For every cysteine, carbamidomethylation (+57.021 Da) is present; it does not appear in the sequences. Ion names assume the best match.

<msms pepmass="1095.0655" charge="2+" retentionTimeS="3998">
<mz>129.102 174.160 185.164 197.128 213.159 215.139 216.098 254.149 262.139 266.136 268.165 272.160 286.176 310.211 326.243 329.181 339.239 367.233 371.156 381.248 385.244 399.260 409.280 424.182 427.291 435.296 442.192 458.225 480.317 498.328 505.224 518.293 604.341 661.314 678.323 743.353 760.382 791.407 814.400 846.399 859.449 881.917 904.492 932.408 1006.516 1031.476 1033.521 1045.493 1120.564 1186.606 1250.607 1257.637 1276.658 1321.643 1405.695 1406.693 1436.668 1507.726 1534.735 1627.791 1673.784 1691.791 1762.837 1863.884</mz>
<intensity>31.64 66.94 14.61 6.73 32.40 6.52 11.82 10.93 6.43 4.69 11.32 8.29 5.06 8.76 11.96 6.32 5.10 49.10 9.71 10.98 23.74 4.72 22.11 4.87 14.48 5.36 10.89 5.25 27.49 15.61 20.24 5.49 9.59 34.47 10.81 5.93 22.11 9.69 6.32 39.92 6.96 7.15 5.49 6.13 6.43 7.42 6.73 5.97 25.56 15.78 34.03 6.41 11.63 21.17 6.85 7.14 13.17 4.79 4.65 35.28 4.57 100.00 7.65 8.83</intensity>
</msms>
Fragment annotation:
- y16, 1691.791
- y16²⁺, 846.399
- y16-CH4SO, 1627.791
- y6, 661.314
- y11, 1250.607
- b2, 213.159
- y1-H2O, 129.102
- b5-H2O, 480.317
- b4-H2O, 409.280
- y7, 760.382
- y12, 1321.643
- y4, 505.224
- y11-CH4SO, 1186.606
- b5, 498.328
- a2, 185.164
- b4, 427.291
- y13, 1436.668
- b3, 326.243
- int. ITA-H2O, 268.165
- int. PSADA, 442.192
- int. PSAD, 371.156
- y18, 1863.884
- y17, 1762.837
- y17²⁺, 881.917
- y8, 859.449
- int. IT-H2O, 197.128
- int. IT, 215.139
- y2, 262.139
- y9, 1006.516
- y12-CH4SO, 1257.637
- y16-CH4SO²⁺, 814.400
- y7-NH3, 743.353
- int. ITA, 286.176
- int. IITA, 399.260
- y16-H2O, 1673.784
Peptide: VIITAPSADAPM(ox)FVVGVNEDK
ID confidence: 99%
Also possible: n/a
Modifications: oxidation on M12; Monoisotopic mass: 2188.1086 Da; Mass error: +3.6 ppm; Share of listed intensity explained: 64%; Cleavages seen: 13 of 20; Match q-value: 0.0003; Neutral mass: 2188.116 Da

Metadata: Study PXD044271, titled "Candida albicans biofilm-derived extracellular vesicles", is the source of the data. Source organism: Candida albicans. Proteomic identification of proteins carried by extracellular vesicles isolated from 48-h biofilms of Candida albicans, used to study the vesicles' roles in caspofungin tolerance, biofilm detachment and proteolytic activity. The deposited run covers vesicles from strain SC5314. Experimental condition: strain: SC5314; material: biofilm-derived extracellular vesicles; medium: RPMI 1640 with HEPES; time: 48 h biofilm growth. The digest was prepared with trypsin. Data were collected on Q Exactive HF.